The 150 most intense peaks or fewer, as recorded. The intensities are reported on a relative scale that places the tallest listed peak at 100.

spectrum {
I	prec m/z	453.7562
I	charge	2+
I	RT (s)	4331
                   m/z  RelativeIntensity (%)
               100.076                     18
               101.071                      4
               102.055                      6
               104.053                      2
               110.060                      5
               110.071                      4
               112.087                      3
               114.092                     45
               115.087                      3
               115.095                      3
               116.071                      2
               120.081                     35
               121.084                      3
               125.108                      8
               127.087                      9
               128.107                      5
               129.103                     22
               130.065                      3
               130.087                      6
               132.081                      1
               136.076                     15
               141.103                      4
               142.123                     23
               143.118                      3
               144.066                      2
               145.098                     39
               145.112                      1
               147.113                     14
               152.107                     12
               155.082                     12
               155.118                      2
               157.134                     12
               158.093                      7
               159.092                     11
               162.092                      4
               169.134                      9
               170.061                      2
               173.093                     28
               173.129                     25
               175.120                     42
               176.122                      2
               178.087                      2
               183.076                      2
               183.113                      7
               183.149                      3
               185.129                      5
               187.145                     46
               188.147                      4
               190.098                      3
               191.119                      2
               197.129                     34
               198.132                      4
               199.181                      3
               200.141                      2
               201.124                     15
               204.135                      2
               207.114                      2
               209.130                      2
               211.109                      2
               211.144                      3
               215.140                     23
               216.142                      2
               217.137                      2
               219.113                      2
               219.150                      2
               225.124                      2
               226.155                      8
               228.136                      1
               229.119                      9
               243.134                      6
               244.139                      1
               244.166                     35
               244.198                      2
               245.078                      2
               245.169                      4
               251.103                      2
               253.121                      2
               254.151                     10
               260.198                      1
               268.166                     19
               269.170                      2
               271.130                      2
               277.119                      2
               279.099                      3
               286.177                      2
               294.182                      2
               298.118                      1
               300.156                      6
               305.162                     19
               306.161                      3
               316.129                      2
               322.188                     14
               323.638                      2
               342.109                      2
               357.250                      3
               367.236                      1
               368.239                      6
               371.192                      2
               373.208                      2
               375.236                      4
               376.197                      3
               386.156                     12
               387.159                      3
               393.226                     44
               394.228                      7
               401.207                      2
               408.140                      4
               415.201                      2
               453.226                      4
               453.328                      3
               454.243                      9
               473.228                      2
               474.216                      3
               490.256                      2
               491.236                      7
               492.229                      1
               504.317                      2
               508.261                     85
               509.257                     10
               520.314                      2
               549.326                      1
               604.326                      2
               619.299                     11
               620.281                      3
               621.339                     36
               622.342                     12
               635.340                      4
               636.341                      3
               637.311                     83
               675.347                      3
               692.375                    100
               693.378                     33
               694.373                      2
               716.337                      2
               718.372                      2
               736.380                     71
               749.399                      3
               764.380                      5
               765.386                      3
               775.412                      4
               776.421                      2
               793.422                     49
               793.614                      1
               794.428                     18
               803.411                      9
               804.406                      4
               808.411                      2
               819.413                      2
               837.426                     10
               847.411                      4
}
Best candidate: LTAIDAFR (prob. 0.99)
Formula: C41H67N11O12
Precursor error: +0.9 ppm
Share of listed intensity explained: 47%
Backbone bonds with an ion: 6 of 7
Organism: Bombyx mori
Neutral mass: 905.498 Da
Stretches of unproven order: I4-D5
Ion assignments:
112.087 imm R-NH3
120.081 imm F
121.084 imm F 13C
145.098 int TA-CO
155.082 int TA-H2O
157.134 int AI-CO
158.093 y1-NH3
173.093 int TA
175.120 y1
176.122 y1 13C
185.129 int AI
187.145 a2
188.147 a2 13C
191.119 int AF-CO
197.129 b2-H2O
198.132 b2-H2O 13C
201.124 int ID-CO
215.140 b2
216.142 b2 13C
219.113 int AF
229.119 int ID
268.166 b3-H2O
269.170 b3-H2O 13C
286.177 b3
300.156 int AID
305.162 y2-NH3
322.188 y2
371.192 int AIDA
376.197 y3-NH3
393.226 y3
394.228 y3 13C
401.207 int TAID
621.339 y5
622.342 y5 13C
675.347 y6-NH3
692.375 y6
693.378 y6 13C
775.412 y7-H2O
776.421 y7-H2O 13C
793.422 y7
794.428 y7 13C

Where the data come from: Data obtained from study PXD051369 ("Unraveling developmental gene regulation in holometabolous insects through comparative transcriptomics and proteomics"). The biological source of the sample is Bombyx mori. The sample: material: whole animal; time: pupa, day 3 post-pupation; stage: pupa. The protease used was trypsin. The measurements used Orbitrap Exploris 480 as the mass spectrometer and HCD for fragmentation.